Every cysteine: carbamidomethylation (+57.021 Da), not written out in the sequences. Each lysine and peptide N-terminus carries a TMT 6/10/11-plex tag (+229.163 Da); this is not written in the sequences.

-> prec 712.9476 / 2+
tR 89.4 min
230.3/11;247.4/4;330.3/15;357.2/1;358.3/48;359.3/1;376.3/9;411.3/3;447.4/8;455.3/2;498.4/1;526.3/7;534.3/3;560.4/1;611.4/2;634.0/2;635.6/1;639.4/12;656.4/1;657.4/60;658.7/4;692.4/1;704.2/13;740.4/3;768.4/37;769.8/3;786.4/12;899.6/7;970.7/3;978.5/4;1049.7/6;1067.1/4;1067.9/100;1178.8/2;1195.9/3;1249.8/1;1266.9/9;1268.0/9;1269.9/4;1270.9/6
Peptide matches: {"QPALEPLAK": "near certain, 99%"}
Molecular formula: C60[13C]8H115N13[15N]2O17
Cleavages seen: 8 of 8
Order not shown by the fragments: none
Fragment ions:
mz,ion
330.3,a_1
358.3,b_1
376.3,y_1
447.4,y_2
455.3,b_2
526.3,b_3
534.3,y_8++
560.4,y_3
611.4,a_4
639.4,b_4
657.4,y_4
704.2,parent-H2O++
740.4,a_5
768.4,b_5
786.4,y_5
899.6,y_6
970.7,y_7
978.5,b_7
1067.9,y_8

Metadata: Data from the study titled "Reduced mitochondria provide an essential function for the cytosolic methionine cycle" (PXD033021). The sample is from Paratrimastix pyriformis. Sample conditions: material: cells; tmt channels: differential centrifugation subcellular fractions (LOPIT). The protease here was trypsin. Fragmentation: CID; instrument: Orbitrap Fusion. The fragment scans are low resolution (about ±0.5 m/z).